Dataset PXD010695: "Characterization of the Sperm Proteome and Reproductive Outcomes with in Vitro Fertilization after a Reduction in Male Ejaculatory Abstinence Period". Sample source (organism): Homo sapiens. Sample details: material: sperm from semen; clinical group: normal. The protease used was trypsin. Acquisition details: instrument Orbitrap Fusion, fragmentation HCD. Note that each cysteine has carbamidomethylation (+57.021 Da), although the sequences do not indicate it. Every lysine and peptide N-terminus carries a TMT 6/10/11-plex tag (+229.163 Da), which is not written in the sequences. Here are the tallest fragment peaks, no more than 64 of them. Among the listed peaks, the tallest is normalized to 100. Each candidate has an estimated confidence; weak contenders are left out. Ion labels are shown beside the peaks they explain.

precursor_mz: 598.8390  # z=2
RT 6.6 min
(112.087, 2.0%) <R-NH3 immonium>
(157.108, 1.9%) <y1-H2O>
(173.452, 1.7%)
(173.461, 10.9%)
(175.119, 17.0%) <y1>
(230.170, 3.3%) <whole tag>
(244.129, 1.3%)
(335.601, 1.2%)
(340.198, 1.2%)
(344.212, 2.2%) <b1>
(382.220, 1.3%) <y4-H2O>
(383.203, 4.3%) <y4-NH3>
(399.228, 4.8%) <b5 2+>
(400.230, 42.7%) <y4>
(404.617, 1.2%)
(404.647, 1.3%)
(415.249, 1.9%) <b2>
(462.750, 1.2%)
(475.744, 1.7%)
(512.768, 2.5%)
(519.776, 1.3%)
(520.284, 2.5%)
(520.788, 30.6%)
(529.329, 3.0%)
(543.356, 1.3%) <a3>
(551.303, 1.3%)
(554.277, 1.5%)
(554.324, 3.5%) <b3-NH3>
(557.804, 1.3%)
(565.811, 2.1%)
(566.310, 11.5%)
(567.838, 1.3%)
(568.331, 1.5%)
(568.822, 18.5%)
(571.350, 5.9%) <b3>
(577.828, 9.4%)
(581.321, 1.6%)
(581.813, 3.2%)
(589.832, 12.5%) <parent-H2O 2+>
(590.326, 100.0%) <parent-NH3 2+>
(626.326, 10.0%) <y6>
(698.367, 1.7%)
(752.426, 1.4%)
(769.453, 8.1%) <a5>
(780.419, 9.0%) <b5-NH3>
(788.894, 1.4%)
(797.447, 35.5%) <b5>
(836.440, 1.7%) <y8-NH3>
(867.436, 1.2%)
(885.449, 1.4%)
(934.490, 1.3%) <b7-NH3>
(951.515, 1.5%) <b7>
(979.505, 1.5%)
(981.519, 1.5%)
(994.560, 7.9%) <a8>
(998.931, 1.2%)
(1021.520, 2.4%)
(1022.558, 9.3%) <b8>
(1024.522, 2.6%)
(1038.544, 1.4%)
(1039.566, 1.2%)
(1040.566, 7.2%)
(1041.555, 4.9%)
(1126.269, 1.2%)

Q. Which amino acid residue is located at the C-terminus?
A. Arginine, i.e. R.

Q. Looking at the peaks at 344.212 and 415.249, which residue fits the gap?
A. Gap of 71.037 observed, consistent with residue mass 71.037 for alanine (A).

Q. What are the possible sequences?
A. NARPEPGAR
Est. probability: 98%